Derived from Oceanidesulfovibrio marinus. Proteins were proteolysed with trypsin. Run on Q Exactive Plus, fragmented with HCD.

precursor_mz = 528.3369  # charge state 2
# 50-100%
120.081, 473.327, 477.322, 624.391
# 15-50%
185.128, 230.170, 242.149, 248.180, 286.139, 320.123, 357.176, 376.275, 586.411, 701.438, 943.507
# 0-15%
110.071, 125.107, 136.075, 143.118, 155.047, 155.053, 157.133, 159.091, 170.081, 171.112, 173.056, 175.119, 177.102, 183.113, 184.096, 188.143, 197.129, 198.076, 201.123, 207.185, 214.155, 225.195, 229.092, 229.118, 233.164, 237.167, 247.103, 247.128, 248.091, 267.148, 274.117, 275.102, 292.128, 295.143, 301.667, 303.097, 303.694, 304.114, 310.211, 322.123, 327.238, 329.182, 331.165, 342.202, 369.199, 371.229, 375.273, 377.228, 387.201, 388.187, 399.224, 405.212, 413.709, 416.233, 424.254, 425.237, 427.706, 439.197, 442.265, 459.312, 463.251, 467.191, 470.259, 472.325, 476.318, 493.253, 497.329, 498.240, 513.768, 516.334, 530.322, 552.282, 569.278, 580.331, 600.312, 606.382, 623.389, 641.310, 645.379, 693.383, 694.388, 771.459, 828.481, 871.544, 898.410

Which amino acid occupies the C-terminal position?
Lysine [K].

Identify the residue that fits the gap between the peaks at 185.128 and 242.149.
The gap comes to 57.021. The residue that fits is glycine (G), residue mass 57.021.

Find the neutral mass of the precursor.
1054.659 Da; that is (m/z − 1.00728) times 2.

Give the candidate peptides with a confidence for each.
* IAGIDLPK(tmt) | very strong, 99%

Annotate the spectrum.
a2 157.133; b2 185.128; a3 214.155; whole tag 230.170; b3 242.149; internal GID 286.139; internal IDL 342.202; internal AGID 357.176; y1 376.275; internal GIDL 399.224; a5 442.265; b5 470.259; y2 473.327; y3 586.411; y4 701.438; y6 871.544

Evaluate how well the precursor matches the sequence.
Taking 528.3367 as the calculated m/z, the error equals +0.3 ppm.